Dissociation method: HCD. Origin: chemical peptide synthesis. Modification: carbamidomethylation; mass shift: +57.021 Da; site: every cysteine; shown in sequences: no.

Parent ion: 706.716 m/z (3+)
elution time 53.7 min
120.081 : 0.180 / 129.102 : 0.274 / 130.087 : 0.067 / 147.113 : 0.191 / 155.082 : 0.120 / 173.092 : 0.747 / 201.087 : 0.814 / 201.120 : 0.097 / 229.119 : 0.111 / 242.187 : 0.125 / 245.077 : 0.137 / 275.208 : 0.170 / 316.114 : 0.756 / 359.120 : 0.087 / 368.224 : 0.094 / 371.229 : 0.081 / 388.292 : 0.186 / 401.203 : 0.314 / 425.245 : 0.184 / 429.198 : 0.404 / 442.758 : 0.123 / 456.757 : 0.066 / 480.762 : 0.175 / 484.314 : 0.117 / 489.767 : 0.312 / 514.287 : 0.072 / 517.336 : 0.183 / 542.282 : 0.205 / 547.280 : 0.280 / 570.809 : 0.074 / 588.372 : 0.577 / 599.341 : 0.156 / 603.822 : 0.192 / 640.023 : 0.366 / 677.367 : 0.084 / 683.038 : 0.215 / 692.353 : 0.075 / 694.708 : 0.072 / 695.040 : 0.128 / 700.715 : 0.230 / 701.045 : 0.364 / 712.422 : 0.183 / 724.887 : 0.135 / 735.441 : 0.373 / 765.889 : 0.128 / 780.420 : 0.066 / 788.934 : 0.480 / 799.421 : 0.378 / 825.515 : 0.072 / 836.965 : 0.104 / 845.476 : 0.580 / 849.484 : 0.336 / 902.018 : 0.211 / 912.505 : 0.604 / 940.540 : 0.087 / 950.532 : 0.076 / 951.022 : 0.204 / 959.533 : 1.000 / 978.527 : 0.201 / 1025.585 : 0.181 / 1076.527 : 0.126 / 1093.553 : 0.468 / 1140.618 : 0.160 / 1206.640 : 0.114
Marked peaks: 147.113 [y1+ +K], 275.208 [y2+ +K], 388.292 [y3+ +L], 517.336 [y4+ +E], 588.372 [y5+ +A], 735.441 [y6+ +F], 368.224 [y6++], 849.484 [y7+ +N], 425.245 [y7++], 978.527 [y8+ +E], 489.767 [y8++], 1093.553 [y9+ +D], 547.280 [y9++], 1206.640 [y10+ +I], 603.822 [y10++], 724.887 [y12++ +EI], 788.934 [y13++ +K], 845.476 [y14++ +I], 902.018 [y15++ +I], 959.533 [y16++ +D], 640.023 [y16+++], 683.038 [y17+++ +E], 201.087 [b2+ +AE], 316.114 [b3+ +D], 429.198 [b4+ +I], 542.282 [b5+ +I], 799.421 [b7+ +KE], 912.505 [b8+ +I], 456.757 [b8++], 1025.585 [b9+ +I], 1140.618 [b10+ +D], 570.809 [b10++], 692.353 [b12++ +EN], 765.889 [b13++ +F], 129.102 [y1-H2O+], 130.087 [y1-NH3+], 480.762 [y8-H2O++], 1076.527 [y9-NH3+], 780.420 [y13-NH3++], 836.965 [y14-NH3++], 950.532 [y16-H2O++], 951.022 [y16-NH3++], 173.092 [a2+], 401.203 [a4+], 514.287 [a5+], 700.715 [p-H2O+++], 701.045 [p-NH3+++], 229.119 [internal DI], 242.187 [internal IK], 245.077 [internal ED], 359.120 [internal DEN], 371.229 [internal IKE], 484.314 [internal IIKE], 120.081 [Imm-F]
Proposed peptide: AEDIIKEIIDENFAELKK 0.99
PTMs: none
Elemental formula: C95H156N22O32
Calculated monoisotopic mass: 2117.1256 Da
Intensity explained: 93%
Cleavages seen: 17 of 17
Measured neutral mass: 2117.126 Da
Order not fixed by the main ion series: none